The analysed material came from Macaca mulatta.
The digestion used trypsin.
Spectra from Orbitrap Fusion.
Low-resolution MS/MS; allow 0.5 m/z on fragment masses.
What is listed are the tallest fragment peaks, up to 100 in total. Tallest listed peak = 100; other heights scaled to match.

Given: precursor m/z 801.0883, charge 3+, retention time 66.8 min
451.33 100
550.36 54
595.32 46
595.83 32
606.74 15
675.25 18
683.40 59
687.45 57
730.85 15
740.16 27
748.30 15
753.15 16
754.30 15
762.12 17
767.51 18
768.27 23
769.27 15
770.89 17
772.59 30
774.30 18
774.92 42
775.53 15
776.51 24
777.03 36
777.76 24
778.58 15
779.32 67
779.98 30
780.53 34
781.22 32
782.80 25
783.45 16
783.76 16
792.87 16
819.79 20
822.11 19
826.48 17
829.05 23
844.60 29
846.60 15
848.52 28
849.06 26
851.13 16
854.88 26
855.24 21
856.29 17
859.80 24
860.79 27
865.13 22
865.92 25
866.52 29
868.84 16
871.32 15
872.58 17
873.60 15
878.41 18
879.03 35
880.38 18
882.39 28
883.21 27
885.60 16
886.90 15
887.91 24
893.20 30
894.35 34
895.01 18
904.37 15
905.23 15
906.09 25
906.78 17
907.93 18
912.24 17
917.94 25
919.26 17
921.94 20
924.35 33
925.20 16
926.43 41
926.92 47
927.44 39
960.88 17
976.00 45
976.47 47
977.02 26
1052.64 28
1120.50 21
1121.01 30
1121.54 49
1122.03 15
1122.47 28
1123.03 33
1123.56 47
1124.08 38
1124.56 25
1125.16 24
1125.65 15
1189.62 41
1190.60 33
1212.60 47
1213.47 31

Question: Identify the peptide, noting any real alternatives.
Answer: [+304.2071]-SQYLQQC[+57.0215]PFEEHVK[+304.2071] 0.99

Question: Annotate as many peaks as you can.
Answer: 451.33 y1+, 550.36 y2+, 595.32 y7++, 675.25 y8++, 683.40 b3+, 687.45 y3+, 926.92 b12++, 976.00 b13++, 1052.64 b6+, 1189.62 y7+, 1190.60 y7+ iso1, 1212.60 b7+, 1213.47 b7+ iso1